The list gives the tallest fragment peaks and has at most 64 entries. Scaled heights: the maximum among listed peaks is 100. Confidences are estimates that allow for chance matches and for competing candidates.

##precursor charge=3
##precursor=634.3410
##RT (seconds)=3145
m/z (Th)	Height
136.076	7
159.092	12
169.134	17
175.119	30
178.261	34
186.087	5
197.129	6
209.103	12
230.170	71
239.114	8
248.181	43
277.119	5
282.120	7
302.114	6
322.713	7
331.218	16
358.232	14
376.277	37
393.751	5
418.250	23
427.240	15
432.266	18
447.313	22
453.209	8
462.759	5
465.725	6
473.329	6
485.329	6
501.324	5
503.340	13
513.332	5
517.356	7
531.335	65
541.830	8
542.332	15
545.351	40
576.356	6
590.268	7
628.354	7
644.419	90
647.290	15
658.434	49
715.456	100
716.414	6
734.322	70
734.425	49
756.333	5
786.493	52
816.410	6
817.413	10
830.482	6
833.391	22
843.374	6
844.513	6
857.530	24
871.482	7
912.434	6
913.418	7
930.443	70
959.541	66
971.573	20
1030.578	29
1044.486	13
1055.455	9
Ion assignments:
mz,ion
175.119,y1
453.209,y3
590.268,y4
647.290,y5
734.322,y6
833.391,y7
930.443,y8
465.725,y8++
1044.486,y9
331.218,b1
418.250,b2
531.335,b3
644.419,b4
715.456,b5
786.493,b6
857.530,b7
971.573,b8
912.434,y8-H2O
913.418,y8-NH3
503.340,a3
169.134,internal-PV-CO
186.087,internal-AN
197.129,internal-PV
282.120,internal-SGH
136.076,imm. Y
230.170,whole tag
Peptide call: [TMT6plex]-TSILAAANPVSGHYDR (firm)
PTMs: a TMT 6/10/11-plex tag on the N-terminus; Elemental formula: C80[13C]4H134N23[15N]O26; Precursor mass error: +0.3 ppm; Matched intensity: 56%; Bonds covered: 14 of 15; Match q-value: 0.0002; Neutral mass: 1900.001 Da; Residues the ladder does not order: Y14-D15

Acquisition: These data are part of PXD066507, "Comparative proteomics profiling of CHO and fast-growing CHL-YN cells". The analysed material came from Cricetulus griseus. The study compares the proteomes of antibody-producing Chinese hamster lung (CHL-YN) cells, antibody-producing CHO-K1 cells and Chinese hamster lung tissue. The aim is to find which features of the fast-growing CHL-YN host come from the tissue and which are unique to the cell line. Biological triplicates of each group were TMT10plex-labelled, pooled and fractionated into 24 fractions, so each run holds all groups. Experimental condition: tmt channels: CHO-K1-IgG cells, CHL-YN-IgG cells, lung tissue (triplicates); fraction: 12. Peptides were produced with trypsin as the protease. For these measurements the instrument was Orbitrap Fusion Lumos and fragmentation was done by HCD.